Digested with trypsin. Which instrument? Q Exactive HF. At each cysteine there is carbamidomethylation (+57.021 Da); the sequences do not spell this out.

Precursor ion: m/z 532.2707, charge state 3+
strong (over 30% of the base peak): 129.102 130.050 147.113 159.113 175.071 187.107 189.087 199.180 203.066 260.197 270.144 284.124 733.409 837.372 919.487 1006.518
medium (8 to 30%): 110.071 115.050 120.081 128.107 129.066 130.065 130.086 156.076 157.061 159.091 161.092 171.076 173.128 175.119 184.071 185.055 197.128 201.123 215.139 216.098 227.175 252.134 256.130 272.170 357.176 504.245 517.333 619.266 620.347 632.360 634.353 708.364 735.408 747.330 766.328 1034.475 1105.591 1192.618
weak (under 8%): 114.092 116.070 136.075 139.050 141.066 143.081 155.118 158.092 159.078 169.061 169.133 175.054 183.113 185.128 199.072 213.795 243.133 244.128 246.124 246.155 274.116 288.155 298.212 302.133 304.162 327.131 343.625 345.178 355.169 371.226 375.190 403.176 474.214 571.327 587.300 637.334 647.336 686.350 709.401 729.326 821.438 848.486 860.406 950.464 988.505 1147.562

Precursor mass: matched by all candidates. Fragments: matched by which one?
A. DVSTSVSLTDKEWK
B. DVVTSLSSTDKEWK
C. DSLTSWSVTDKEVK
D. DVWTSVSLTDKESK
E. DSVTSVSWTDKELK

Option: E; peptide: DSVTSVSWTDKELK. The counts of b and y ions that match are 8 for A, 1 for B, 2 for C, 1 for D and 12 for E.

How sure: confident, 99%
Marked peaks: 175.071 is a2+; 1006.518 is y8+; 203.066 is b2+; 147.113 is y1+; 129.102 is y1-H2O+; 270.144 is SVT-H2O internal; 284.124 is b3-H2O+; 733.409 is y6+; 260.197 is y2+; 919.487 is y7+; 130.086 is y1-NH3+; 159.091 is imm W; 185.055 is b2-H2O+; 517.333 is y4+; 632.360 is y5+; 1105.591 is y9+; 1192.618 is y10+; 288.155 is SVT internal; 345.178 is TDK internal; 988.505 is y8-H2O+; 302.133 is b3+; 371.226 is y3-H2O+; 647.336 is y11++